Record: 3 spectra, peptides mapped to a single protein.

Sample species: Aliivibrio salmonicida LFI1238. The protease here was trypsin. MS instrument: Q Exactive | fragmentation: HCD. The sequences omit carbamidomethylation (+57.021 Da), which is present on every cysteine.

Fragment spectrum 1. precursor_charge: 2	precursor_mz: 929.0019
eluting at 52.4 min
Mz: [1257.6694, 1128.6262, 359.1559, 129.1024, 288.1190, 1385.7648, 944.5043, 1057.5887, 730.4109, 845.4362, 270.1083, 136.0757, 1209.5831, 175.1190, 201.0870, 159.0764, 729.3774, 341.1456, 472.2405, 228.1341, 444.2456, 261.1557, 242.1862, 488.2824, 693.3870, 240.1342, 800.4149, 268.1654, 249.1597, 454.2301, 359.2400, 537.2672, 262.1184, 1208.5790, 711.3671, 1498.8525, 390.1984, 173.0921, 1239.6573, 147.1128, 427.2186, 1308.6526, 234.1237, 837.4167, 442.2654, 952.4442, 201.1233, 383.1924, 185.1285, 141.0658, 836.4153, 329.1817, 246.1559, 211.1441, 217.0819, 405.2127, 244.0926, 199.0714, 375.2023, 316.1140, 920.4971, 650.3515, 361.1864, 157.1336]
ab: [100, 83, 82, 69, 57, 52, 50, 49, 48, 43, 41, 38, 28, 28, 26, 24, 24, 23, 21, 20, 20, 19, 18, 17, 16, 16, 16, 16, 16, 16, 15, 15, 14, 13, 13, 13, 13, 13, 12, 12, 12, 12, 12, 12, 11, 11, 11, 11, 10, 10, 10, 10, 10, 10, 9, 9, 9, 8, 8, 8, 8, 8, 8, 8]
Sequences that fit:
- ASEALKEALVDLEEIAR	confident
Fragment annotation: b2-H2O (141.0658), internal AL-CO (157.1336), b2 (159.0764), y1 (175.1190), internal AL (185.1285), internal SE-H2O (199.0714), internal EA (201.0870), internal SE (217.0819), internal LK (242.1862), y2 (246.1559), b3-H2O (270.1083), b3 (288.1190), internal KEA (329.1817), b4-H2O (341.1456), b4 (359.1559), y3 (359.2400), internal EALK (442.2654), a5 (444.2456), b5-H2O (454.2301), b5 (472.2405), y4 (488.2824), y12²⁺ (693.3870), b7-H2O (711.3671), b7 (729.3774), y6 (730.4109), b8 (800.4149), y7 (845.4362), parent-NH3²⁺ (920.4971), y8 (944.5043), y9 (1057.5887), y10 (1128.6262), y11-H2O (1239.6573), y11 (1257.6694), y12 (1385.7648), y13 (1498.8525)
Probable co-eluting peptide: ATINFVGSIDGELFEGGK, charge 2, m/z 927.47; its peaks: y1 (147.1128), b2 (173.0921), y3 (261.1557), y4 (390.1984), y5 (537.2672), y6 (650.3515), y8 (836.4153), y12 (1208.5790)

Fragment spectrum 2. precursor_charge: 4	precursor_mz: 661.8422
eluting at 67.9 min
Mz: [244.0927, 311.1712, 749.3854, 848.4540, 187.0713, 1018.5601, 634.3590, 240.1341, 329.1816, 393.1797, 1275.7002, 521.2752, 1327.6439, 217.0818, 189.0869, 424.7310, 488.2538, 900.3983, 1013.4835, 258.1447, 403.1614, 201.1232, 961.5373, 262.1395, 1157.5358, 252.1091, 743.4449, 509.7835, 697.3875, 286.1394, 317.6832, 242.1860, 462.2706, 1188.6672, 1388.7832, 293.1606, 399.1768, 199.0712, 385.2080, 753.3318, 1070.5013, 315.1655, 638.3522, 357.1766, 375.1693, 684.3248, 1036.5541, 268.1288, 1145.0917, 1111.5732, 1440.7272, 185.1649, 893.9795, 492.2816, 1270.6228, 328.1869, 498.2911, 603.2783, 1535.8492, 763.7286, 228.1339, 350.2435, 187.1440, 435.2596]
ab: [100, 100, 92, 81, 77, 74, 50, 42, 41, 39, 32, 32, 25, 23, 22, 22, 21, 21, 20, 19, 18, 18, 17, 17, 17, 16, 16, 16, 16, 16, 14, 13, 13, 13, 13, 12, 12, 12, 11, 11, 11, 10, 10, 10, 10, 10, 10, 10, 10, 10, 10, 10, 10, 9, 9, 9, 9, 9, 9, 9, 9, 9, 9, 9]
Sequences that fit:
- ADGLSEWVNHFISGLGLVDLKMDK	confident
Fragment annotation: b2 (187.0713), internal SE-CO (189.0869), internal SE-H2O (199.0712), internal LS (201.1232), internal SE (217.0818), internal GLG (228.1339), internal GLS-H2O (240.1341), internal LK (242.1860), b3 (244.0927), internal NH (252.1091), internal GLS (258.1447), y2 (262.1395), internal DGL (286.1394), internal SGLG (315.1655), y5²⁺ (317.6832), internal LVD (328.1869), a4 (329.1816), b4 (357.1766), y3-H2O (375.1693), internal GLVD (385.2080), y3 (393.1797), internal NHF (399.1768), internal SEW (403.1614), y7²⁺ (424.7310), internal DLKM (488.2538), y9²⁺ (509.7835), y4 (521.2752), y5 (634.3590), y12²⁺ (638.3522), y6 (749.3854), y7 (848.4540), y16²⁺ (893.9795), y8 (961.5373), y9 (1018.5601), y18²⁺ (1036.5541), y11 (1188.6672), y12 (1275.7002), y13 (1388.7832), y14 (1535.8492)

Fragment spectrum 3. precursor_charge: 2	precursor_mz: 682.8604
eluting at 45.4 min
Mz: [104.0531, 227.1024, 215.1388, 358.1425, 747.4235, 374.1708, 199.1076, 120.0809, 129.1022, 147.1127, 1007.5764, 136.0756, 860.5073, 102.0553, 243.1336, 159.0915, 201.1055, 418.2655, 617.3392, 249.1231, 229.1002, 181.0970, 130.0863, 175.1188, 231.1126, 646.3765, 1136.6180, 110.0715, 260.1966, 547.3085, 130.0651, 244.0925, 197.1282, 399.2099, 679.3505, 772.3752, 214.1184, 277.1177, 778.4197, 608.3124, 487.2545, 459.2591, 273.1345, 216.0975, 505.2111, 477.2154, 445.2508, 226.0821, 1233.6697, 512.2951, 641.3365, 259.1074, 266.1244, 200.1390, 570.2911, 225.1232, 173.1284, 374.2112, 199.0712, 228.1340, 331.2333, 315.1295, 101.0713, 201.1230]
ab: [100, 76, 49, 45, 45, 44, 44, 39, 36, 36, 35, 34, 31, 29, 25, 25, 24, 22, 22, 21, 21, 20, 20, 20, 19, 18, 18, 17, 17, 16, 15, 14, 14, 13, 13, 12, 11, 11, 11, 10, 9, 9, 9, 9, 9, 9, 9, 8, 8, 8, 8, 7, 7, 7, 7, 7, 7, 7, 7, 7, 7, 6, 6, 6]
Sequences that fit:
- MPEFLTVESALK	confident
Fragment annotation: imm. E (102.0553), imm. M (104.0531), imm. F (120.0809), y1-H2O (129.1022), y1-NH3 (130.0863), y1 (147.1127), internal TV-CO (173.1284), internal LT-H2O (197.1282), internal PE-CO (199.1076), a2 (201.1055), internal TV (201.1230), internal LT (215.1388), internal PE (227.1024), b2 (229.1002), y2 (260.1966), y3 (331.2333), b3 (358.1425), internal PEF (374.1708), y7²⁺ (374.2112), y4 (418.2655), a4 (477.2154), internal PEFL (487.2545), b4 (505.2111), y5 (547.3085), y11²⁺ (617.3392), y6 (646.3765), y7 (747.4235), y8 (860.5073), y9 (1007.5764), y10 (1136.6180), y11 (1233.6697)
Probable co-eluting peptide: EFNEALVHQVVVAYAAGAR, charge 3, m/z 682.03; its peaks: y1 (175.1188), b2 (277.1177), y5 (445.2508), y6 (608.3124), y7 (679.3505), y8 (778.4197)

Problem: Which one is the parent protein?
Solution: UPF0149 protein VSAL_I2539 (VSAL_I2539, B6EKP3).

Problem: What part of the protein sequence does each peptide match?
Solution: MPEFLTVESALK (6-17), ADGLSEWVNHFISGLGLVDLKMDK (102-125), ASEALKEALVDLEEIAR (126-142).

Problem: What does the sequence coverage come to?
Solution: 28% of the protein: 53 of 189 residues.